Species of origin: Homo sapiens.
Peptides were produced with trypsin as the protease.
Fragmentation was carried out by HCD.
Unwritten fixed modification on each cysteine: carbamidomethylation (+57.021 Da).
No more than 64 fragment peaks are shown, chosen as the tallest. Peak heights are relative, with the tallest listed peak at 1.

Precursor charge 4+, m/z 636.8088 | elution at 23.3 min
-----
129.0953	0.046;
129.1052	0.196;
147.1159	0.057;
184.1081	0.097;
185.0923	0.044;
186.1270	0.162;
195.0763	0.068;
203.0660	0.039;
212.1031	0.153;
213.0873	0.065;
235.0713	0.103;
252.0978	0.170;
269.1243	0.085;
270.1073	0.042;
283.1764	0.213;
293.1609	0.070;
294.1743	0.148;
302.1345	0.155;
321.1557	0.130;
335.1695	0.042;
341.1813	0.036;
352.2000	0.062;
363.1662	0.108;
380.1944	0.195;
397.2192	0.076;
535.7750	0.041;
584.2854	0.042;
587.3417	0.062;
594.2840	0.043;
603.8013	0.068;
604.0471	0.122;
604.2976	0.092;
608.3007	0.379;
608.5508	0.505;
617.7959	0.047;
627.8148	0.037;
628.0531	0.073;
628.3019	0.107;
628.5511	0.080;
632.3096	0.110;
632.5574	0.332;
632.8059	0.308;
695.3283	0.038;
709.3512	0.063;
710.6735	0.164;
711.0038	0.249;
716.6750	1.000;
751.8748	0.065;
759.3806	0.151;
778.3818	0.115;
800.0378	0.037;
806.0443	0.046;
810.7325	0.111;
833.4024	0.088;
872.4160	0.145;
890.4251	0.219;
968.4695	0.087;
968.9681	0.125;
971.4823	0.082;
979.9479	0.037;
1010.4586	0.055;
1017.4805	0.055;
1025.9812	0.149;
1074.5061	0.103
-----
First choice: NPGKPDGVNYIRTDEEGDFRHK
Estimated probability: 99%
Close rivals: nothing close
Modifications: none; Monoisotopic mass: 2543.2153 Da; Error: -3.6 ppm; Intensity explained: 64%; Backbone bonds with an ion: 14 of 21
Identified fragments:
ion	m/z
a2	184.1081
internal PD-CO	185.0923
b2-NH3	195.0763
b2	212.1031
internal PD	213.0873
b3-NH3	252.0978
b3	269.1243
internal PDG	270.1073
internal PGK	283.1764
y4++	294.1743
internal KPD	341.1813
y6++	380.1944
b4	397.2192
y4	587.3417
y21++++	608.3007
y21++++ M+1	608.5508
precursor-H2O++++	632.3096
precursor-NH3++++	632.5574
precursor-NH3++++ M+1	632.8059
y11++	695.3283
y18+++	716.6750
y12++	751.8748
y20+++	778.3818
b21+++	800.0378
y21+++	810.7325
y13++	833.4024
y14++	890.4251
y16++	968.4695
y16++ M+1	968.9681
y8	1017.4805
y17++	1025.9812
y18++	1074.5061